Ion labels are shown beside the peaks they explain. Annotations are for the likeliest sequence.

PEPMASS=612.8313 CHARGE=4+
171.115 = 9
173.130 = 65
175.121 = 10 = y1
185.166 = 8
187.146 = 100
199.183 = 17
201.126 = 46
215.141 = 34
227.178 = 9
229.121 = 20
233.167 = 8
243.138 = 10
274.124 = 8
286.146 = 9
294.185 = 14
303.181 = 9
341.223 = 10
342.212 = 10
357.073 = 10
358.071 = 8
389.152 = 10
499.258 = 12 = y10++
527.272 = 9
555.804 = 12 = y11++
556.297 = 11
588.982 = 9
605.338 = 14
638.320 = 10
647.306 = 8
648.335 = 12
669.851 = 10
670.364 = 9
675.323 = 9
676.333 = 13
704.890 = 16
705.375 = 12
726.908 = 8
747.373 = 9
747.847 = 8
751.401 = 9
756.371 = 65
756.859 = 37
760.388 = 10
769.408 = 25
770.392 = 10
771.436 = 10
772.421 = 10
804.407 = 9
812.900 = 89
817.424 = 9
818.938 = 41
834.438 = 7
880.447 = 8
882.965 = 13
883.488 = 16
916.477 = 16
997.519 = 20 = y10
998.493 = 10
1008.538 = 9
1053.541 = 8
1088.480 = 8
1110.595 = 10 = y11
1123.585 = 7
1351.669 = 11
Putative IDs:
1. (pyro)-QPSLLAPPGPPNWLGPPTQSGTPR - 60%
Precursor neutral mass: 2447.296 Da

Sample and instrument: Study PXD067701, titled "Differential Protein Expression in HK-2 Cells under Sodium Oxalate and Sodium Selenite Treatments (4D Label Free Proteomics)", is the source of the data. Origin (species): Homo sapiens. Conditions of this sample: strain: HK-2; material: cells. The digesting enzyme was trypsin. The instrument was Q Exactive, and the fragmentation method was HCD.